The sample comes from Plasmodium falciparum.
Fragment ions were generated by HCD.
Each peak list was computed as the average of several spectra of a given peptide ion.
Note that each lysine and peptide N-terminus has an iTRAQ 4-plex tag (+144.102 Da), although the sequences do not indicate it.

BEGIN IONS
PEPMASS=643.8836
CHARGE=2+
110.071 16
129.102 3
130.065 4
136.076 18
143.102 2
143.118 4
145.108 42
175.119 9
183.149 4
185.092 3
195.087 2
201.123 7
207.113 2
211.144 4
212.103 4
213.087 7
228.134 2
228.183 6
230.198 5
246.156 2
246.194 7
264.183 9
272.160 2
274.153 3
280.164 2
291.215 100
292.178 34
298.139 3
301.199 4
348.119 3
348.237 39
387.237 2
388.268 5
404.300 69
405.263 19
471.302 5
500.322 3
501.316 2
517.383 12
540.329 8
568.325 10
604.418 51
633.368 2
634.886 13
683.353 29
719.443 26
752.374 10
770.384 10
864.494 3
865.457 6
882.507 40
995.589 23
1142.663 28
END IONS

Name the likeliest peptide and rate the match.
FIYDSILK (prob. 99%)

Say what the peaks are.
m/z 291.215: y1
m/z 404.300: y2
m/z 604.418: y4
m/z 145.108: cleaved tag
m/z 882.507: y6
m/z 292.178: b1
m/z 683.353: b4
m/z 719.443: y5
m/z 995.589: y7
m/z 405.263: b2
m/z 136.076: imm. Y
m/z 517.383: y3
m/z 770.384: b5
m/z 752.374: b5-H2O
m/z 568.325: b3
m/z 264.183: a1
m/z 540.329: a3
m/z 201.123: int. SI
m/z 865.457: b6-H2O
m/z 864.494: y6-H2O